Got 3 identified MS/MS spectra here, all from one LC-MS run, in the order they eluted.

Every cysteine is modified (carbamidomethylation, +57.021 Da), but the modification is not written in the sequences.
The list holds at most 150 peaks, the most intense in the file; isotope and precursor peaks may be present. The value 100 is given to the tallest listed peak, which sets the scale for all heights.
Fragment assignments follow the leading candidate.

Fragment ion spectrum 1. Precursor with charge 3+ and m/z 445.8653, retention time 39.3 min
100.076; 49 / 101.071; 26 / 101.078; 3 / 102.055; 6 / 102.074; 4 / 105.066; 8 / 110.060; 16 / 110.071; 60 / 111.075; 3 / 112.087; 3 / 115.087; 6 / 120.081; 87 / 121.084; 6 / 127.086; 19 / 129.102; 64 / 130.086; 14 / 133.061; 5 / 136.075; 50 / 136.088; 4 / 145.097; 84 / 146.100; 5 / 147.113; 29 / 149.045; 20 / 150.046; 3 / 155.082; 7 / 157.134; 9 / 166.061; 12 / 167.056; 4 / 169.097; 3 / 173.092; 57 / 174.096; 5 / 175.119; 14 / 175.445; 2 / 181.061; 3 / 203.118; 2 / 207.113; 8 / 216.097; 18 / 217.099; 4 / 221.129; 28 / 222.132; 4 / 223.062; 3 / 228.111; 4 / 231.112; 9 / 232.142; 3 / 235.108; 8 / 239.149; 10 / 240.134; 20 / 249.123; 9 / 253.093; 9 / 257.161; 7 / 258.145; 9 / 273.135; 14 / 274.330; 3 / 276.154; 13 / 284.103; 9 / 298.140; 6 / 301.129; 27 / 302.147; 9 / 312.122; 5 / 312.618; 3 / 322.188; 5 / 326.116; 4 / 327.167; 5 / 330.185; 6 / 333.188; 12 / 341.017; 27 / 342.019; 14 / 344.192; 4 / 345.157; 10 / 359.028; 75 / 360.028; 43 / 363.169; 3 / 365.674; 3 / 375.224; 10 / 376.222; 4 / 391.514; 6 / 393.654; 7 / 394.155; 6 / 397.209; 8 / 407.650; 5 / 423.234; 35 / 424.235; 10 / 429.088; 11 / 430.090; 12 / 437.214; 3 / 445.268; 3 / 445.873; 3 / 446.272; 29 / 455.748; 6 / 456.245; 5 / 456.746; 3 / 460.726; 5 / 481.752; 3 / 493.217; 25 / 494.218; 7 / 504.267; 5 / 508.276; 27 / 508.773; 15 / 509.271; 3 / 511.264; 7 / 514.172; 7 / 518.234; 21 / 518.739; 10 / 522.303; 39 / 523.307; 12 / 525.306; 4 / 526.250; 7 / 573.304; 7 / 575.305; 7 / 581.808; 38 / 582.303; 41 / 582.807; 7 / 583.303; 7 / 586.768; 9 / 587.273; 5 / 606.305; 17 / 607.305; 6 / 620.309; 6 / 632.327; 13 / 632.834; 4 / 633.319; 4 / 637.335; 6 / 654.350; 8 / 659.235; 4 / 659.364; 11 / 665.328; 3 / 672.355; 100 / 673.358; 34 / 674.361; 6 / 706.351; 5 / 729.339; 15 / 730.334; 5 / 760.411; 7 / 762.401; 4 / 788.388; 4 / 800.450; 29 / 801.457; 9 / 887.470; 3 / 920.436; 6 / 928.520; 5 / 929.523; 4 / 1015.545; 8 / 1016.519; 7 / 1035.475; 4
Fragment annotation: 175.12 (y1) | 322.19 (y2) | 423.23 (y3) | 522.30 (y4) | 659.36 (y5) | 330.19 (y5 2+) | 760.41 (y6) | 920.44 (y7) | 460.73 (y7 2+) | 1035.48 (y8) | 518.23 (y8 2+) | 586.77 (y9 2+) | 391.51 (y9 3+) | 301.13 (b2) | 407.65 (b6 2+) | 203.12 (y3-H2O 2+) | 273.14 (a2) | 514.17 (internal HDCT) | 110.07 (H immonium) | 112.09 (R-NH3 immonium) | 120.08 (F immonium) | 136.08 (Y immonium) | 111.08 (H immonium iso1) | 121.08 (F immonium iso1) | 424.24 (y3 iso1) | 518.74 (y8 2+ iso1) | 523.31 (y4 iso1) | 587.27 (y9 2+ iso1)
Best candidate: YHDCTHVTFR 90%
Formula: C58H82N18O17S
Share of listed intensity explained: 24%
Measured neutral mass: 1334.574 Da
Apparently also in the isolation window: ATFSQKPAEVEK, charge 3, m/z 445.57; its peaks: 147.11 (y1) | 173.09 (b2) | 276.15 (y2) | 375.22 (y3) | 504.27 (y4) | 575.31 (y5) | 672.36 (y6) | 800.45 (y7) | 1015.55 (y9)

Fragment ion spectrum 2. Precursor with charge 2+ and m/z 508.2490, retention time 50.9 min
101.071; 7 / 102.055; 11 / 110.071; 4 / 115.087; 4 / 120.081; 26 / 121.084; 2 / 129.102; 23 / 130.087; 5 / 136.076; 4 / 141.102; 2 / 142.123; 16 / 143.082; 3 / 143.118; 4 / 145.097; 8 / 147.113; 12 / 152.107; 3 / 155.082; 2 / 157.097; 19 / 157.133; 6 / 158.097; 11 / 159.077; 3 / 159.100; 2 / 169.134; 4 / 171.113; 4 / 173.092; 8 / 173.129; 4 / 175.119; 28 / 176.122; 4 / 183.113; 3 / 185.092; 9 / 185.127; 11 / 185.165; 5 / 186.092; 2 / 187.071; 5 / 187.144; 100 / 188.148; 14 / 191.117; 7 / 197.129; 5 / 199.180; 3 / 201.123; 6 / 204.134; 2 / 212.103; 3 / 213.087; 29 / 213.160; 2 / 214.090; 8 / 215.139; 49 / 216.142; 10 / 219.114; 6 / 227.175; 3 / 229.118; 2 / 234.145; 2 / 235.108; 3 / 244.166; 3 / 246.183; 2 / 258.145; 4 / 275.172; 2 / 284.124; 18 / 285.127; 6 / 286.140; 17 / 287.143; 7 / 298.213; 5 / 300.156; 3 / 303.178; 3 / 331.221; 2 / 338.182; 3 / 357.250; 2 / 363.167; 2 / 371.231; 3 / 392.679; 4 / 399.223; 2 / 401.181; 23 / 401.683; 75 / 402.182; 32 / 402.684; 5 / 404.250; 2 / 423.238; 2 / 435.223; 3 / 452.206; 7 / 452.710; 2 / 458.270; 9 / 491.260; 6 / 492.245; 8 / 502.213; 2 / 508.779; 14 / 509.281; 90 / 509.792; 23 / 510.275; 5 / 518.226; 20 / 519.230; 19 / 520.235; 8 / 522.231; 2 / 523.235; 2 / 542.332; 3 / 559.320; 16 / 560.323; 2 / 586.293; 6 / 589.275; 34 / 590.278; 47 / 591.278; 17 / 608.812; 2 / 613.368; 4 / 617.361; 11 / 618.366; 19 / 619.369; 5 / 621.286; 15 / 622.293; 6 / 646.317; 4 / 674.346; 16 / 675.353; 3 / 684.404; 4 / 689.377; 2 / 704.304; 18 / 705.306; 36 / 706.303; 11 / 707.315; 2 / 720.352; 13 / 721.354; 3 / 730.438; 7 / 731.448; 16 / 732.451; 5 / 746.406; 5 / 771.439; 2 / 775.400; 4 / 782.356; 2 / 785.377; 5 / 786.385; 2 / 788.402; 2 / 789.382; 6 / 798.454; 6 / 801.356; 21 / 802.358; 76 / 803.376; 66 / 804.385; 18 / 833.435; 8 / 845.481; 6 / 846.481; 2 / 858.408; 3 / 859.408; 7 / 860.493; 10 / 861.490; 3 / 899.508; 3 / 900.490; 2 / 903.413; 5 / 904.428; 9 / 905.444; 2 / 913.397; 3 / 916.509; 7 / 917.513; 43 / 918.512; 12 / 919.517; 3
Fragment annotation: 175.12 (y1) | 589.28 (y5) | 704.30 (y6) | 801.36 (y7) | 401.18 (y7 2+) | 215.14 (b2) | 286.14 (y5-H2O 2+) | 197.13 (b2-H2O) | 187.14 (a2) | 284.12 (internal PDA) | 176.12 (y1 iso1) | 188.15 (a2 iso1) | 216.14 (b2 iso1) | 285.13 (internal PDA iso1)
Best candidate: ITPDAPMDR 90%
Formula: C42H70N12O15S
Share of listed intensity explained: 21%
Measured neutral mass: 1014.483 Da
Apparently also in the isolation window: VGEIVNGTVK, charge 2, m/z 508.29; its peaks: 147.11 (y1) | 157.10 (b2) | 246.18 (y2) | 399.22 (b4) | 404.25 (y4) | 617.36 (y6) | 916.51 (y9)

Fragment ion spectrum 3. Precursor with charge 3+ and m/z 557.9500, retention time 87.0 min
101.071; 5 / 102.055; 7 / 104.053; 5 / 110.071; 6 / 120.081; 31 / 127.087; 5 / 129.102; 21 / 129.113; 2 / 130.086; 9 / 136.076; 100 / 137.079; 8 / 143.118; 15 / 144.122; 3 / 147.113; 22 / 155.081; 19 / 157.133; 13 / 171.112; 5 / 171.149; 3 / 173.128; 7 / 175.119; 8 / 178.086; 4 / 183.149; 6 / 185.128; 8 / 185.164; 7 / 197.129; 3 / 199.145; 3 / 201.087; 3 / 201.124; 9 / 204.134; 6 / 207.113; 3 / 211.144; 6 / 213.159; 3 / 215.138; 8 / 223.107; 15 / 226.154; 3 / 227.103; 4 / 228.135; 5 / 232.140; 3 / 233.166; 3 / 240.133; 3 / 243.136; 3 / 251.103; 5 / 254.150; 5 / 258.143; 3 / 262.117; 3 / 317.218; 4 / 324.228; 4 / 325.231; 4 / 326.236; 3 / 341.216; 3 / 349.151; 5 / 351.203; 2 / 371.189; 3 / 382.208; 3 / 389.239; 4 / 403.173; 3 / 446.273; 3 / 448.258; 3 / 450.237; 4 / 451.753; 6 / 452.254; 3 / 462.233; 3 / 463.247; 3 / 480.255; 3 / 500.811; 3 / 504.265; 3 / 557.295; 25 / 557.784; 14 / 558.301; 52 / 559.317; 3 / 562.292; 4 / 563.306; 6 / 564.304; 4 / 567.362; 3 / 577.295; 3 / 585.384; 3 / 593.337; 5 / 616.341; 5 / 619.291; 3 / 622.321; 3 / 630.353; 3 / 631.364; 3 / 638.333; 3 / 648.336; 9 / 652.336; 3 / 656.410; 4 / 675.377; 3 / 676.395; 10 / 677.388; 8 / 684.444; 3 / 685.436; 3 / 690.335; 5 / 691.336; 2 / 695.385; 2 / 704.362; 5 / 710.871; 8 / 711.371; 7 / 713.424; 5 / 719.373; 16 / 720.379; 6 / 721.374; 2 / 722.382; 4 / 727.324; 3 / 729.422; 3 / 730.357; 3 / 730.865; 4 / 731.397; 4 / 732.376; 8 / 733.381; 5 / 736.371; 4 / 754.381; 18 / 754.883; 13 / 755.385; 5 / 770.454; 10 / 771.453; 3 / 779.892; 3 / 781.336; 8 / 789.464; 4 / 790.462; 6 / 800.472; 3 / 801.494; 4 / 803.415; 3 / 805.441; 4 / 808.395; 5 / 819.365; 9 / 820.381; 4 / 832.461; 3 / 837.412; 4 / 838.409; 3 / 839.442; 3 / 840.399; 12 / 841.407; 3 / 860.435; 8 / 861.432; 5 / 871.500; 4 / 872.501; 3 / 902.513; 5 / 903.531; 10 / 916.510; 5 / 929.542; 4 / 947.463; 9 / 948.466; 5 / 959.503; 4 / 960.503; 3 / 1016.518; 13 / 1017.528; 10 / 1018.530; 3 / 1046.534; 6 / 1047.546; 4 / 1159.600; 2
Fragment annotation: 147.11 (y1) | 204.13 (y2) | 317.22 (y3) | 448.26 (y4) | 577.30 (y5) | 648.34 (y6) | 719.37 (y7) | 832.46 (y8) | 736.37 (y14 2+) | 779.89 (y15 2+) | 201.12 (b2) | 840.40 (b8) | 129.10 (y1-H2O) | 130.09 (y1-NH3) | 754.38 (b15-H2O 2+) | 173.13 (a2) | 102.06 (E immonium) | 104.05 (M immonium) | 110.07 (H immonium) | 720.38 (y7 iso1) | 754.88 (b15-H2O 2+ iso1) | 755.39 (b15-H2O 2+ iso2) | 841.41 (b8 iso1)
Best candidate: LSNM[Oxidation]HGLAIAAEMLGK 90%
Formula: C71H122N20O22S2
Share of listed intensity explained: 19%
Measured neutral mass: 1670.828 Da
Apparently also in the isolation window: YSFNLVKEADDLEK, charge 3, m/z 557.61; its peaks: 251.10 (b2) | 389.24 (y3) | 504.27 (y4) | 619.29 (y5) | 690.34 (y6) | 947.46 (y8) | 1046.53 (y9)

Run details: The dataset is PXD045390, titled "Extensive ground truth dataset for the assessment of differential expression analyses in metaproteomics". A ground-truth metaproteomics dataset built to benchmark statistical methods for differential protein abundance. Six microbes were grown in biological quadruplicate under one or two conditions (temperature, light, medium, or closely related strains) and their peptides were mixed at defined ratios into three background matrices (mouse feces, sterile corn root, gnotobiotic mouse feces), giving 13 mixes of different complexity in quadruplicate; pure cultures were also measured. FASP (pure cultures, matrix 1) or S-Trap (matrices 2, 3) lysis and tryptic digestion, C18 desalting; peptides mixed at defined ratios; 1 µg on 75 cm C18 nanoLC, 140 min gradient, Orbitrap Exploris 480 DDA top15. The proteins were cleaved with trypsin. Fragmentation: HCD; instrument: Orbitrap Exploris 480.